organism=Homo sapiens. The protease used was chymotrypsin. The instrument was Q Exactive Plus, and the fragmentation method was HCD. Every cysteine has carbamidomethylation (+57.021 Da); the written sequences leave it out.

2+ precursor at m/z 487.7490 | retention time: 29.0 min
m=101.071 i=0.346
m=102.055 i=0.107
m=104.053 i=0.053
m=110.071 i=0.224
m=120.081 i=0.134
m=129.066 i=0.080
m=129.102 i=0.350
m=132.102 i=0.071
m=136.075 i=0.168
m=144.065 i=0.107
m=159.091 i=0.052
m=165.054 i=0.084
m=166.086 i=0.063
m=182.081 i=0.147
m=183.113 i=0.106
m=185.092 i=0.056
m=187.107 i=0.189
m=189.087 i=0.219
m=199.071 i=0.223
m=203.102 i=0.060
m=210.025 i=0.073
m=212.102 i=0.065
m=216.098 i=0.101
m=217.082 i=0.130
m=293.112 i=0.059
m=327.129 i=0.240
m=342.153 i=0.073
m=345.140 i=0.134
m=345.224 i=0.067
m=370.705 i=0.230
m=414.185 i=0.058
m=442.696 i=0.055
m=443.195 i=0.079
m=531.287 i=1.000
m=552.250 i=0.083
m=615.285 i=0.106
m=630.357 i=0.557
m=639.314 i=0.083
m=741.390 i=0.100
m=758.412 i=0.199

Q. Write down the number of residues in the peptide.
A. 9 residues in total.

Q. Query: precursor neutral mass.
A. Multiplying (m/z − 1.00728) by 2 gives a neutral mass of 973.483 Da.

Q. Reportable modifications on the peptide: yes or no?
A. Negative.

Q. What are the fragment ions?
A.
- 101.071: imm. Q
- 102.055: imm. E
- 132.102: y1
- 189.087: a2
- 199.071: b2-H2O
- 217.082: b2
- 327.129: b3-H2O
- 345.140: b3
- 345.224: y3
- 370.705: y7-H2O++
- 531.287: y5
- 630.357: y6
- 741.390: y7-NH3
- 758.412: y7

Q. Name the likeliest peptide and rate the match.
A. DTQVGERGL
Certainty: secure, 99%

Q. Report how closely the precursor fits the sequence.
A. The m/z calculates to 487.7487, so the error is +0.6 ppm.